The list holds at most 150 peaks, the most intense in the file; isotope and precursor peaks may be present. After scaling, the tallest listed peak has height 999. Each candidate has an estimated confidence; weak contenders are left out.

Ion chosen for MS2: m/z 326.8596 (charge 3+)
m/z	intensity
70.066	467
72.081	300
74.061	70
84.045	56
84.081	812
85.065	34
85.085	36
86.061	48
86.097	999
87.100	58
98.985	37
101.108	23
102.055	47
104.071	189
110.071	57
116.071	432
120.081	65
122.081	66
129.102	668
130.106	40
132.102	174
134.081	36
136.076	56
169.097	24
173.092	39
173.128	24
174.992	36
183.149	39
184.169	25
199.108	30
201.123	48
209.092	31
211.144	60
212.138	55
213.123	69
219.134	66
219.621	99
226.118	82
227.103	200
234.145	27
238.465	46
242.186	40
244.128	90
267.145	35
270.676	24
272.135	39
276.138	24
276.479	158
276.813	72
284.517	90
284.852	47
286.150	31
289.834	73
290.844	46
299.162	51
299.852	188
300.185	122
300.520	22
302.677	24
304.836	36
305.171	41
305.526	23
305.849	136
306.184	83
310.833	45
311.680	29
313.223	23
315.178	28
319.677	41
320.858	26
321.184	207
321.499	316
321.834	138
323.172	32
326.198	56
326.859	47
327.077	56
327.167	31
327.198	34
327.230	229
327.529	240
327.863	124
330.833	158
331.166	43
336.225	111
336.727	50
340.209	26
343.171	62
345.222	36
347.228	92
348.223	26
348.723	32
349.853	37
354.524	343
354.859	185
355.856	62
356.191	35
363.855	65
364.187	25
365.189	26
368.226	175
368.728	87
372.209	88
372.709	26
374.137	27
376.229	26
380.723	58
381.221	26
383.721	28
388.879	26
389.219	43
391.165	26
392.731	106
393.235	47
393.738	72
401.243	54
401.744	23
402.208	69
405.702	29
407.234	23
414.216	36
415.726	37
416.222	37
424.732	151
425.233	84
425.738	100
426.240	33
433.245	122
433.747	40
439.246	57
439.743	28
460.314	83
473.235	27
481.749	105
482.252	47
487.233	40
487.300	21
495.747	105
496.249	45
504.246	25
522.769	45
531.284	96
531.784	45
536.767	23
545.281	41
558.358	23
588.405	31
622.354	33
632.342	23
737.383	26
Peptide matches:
1. KDM[+15.9949]KIKSL, 99%
Elemental formula: C42H79N11O13S
Calculated mass: 977.5580 Da
Error: -1.0 ppm
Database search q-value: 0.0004
Protein: Small ribosomal subunit protein uS5 (RPS2, P15880)
Position in protein: 71-78
Observed mass: 977.557 Da
Fragment matches:
Imm-K-NH3 84.08
Imm-K-NH3 isotope 85.09
Imm-L/I 86.10
Imm-L/I isotope 87.10
a1 101.11
y1 132.10
y2-H2O 201.12
y2 219.13
b2-H2O 226.12
b2-NH3 227.10
b2 244.13
prec-CH4SO+++ 305.53
prec-H2O+++ 320.86
prec-NH3+++ 321.18
prec+++ 326.86
b3-CH4SO 327.17
y6-CH4SO++ 336.23
y6-CH4SO++ isotope 336.73
y3 347.23
y6++ 368.23
y6++ isotope 368.73
b6-NH3++ 372.21
b6-NH3++ isotope 372.71
b3-NH3 374.14
b6++ 380.72
int M[+15.9949]KI 389.22
b3 391.17
b7-NH3++ 415.73
y4 460.31
int DM[+15.9949]KI 504.25
y5 588.41
b5 632.34

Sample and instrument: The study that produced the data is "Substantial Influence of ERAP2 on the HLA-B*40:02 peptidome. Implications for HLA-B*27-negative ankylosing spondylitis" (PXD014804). This one is from Homo sapiens. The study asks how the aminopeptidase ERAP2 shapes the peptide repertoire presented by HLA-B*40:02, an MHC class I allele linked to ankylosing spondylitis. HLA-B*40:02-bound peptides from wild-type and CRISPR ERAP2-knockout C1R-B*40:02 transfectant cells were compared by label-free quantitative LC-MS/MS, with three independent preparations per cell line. The sample: strain: HMy2.C1R transfected with HLA-B*40:02; material: B lymphoblastoid cells; extract: HLA class I-bound peptides (W6/32 immunoaffinity, acid elution). No protease step here; the peptides were measured undigested. Spectra were acquired by HCD fragmentation; the instrument was Q Exactive.